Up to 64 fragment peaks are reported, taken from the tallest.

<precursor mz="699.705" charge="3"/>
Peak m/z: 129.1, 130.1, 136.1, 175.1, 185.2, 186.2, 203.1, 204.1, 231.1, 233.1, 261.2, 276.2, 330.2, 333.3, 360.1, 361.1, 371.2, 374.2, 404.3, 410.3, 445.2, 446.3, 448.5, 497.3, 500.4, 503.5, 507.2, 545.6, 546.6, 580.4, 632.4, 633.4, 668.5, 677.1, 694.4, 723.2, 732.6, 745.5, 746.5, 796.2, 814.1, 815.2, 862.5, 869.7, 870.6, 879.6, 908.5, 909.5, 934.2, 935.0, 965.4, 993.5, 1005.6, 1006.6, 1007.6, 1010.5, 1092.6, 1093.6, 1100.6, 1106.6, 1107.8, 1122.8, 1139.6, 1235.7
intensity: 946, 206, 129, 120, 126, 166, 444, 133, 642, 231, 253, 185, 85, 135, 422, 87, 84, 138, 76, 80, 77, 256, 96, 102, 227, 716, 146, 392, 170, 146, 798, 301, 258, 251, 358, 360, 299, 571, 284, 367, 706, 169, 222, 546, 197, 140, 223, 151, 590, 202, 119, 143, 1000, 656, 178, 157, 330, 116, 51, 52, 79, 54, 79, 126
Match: TEEFKQSGGKPYLSVITGR (99%)
Modifications: none
Formula: C93H149N25O30
Calculated mass: 2096.0902 Da
Share of listed intensity explained: 55%
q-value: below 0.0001
Source protein: NEDD4-binding protein 2-like 2 (N4bp2, F8VQG7)
Taxon: Mus musculus
Measured neutral mass: 2096.093 Da
Ions assigned: y1 +R = 175.1, y3 +TG = 333.3, y4 +I = 446.3, y6 +SV = 632.4, y7 +L = 745.5, y8 +Y = 908.5, y9 +P = 1005.6, y9++ = 503.5, y15++ = 796.2, y16++ +F = 869.7, y16+++ = 580.4, y17++ +E = 934.2, b2 +TE = 231.1, b3 +E = 360.1, b4 +F = 507.2, b10 = 1092.6, b12++ +PY = 677.1, a2 = 203.1, immonium Y = 136.1, b3 iso1 = 361.1, y6 iso1 = 633.4, y7 iso1 = 746.5, y8 iso1 = 909.5, y9 iso1 = 1006.6, b10 iso1 = 1093.6

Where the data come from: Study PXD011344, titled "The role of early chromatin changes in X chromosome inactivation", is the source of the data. Source organism: Mus musculus. Conditions of this sample: strain: TX1072 female embryonic stem cell line or derived clone; material: embryonic stem cell nuclear extract; extract: anti-FLAG immunoprecipitation, on-bead digest. Digested with trypsin. Instrument = Orbitrap Fusion; fragmentation = HCD. Expect fragment mass errors of up to 0.5 m/z.